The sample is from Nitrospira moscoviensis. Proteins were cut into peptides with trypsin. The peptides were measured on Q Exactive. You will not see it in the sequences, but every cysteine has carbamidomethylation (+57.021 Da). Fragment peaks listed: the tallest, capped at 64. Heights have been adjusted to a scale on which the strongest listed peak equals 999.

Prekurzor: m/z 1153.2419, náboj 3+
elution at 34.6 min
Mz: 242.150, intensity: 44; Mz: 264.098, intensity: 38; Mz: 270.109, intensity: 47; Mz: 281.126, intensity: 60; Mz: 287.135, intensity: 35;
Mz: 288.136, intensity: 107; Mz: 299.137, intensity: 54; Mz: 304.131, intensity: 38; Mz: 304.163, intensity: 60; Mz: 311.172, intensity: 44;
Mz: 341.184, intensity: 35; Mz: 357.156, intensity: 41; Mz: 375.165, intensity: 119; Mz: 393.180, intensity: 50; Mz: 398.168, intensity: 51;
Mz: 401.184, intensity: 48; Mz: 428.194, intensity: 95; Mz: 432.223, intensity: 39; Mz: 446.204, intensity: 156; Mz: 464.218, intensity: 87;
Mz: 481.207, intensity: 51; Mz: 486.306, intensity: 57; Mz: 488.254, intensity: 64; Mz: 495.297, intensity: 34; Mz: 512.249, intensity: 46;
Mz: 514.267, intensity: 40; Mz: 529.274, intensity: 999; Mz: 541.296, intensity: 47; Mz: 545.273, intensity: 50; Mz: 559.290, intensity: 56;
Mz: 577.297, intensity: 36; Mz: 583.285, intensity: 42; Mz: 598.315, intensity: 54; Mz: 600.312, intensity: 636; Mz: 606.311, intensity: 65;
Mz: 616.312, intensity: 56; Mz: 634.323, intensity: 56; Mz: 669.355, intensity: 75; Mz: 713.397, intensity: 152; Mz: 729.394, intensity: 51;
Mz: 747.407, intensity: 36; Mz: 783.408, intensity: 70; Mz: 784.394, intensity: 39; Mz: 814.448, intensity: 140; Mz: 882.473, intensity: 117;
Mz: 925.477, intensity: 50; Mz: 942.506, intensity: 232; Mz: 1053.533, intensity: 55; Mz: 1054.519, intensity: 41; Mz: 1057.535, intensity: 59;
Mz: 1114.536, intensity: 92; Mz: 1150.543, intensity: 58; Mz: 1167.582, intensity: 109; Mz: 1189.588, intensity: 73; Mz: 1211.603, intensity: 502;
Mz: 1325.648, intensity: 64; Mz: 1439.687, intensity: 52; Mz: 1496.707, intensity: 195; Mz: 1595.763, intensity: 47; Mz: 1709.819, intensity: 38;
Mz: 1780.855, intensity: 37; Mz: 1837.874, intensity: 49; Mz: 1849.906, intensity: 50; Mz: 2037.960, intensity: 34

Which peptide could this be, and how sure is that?
ASFSAIGLAFDPKDSLGANVGNNPGDQTIAPGAER [confident]

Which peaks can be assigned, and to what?
- 242.150: internal-AIG
- 270.109: internal-PGD
- 287.135: y2-NH3+
- 288.136: b3-H2O+
- 304.163: y2+
- 341.184: internal-DPK
- 375.165: b4-H2O+
- 393.180: b4+
- 398.168: internal-PGDQ
- 432.223: y4+
- 446.204: b5-H2O+
- 464.218: b5+
- 488.254: internal-FDPK
- 512.249: y5-NH3+
- 529.274: y5+
- 541.296: internal-PKDSL
- 559.290: b6-H2O+
- 577.297: b6+
- 583.285: y6-NH3+
- 600.312: y6+
- 606.311: y12++
- 616.312: b7-H2O+
- 634.323: b7+
- 713.397: y7+
- 729.394: b8-H2O+
- 747.407: b8+
- 814.448: y8+
- 925.477: y9-NH3+
- 942.506: y9+
- 1057.535: y10+
- 1114.536: y11+
- 1189.588: y24++
- 1211.603: y12+
- 1325.648: y13+
- 1439.687: y14+
- 1496.707: y15+
- 1595.763: y16+
- 1709.819: y17+
- 1780.855: y18+
- 1837.874: y19+
- 2037.960: y21+

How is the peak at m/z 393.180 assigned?
The peak at m/z 393.180 is b4+: the first 4 residues (ASFS), charge 1+.

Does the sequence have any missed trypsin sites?
Total missed: 1 (after K13).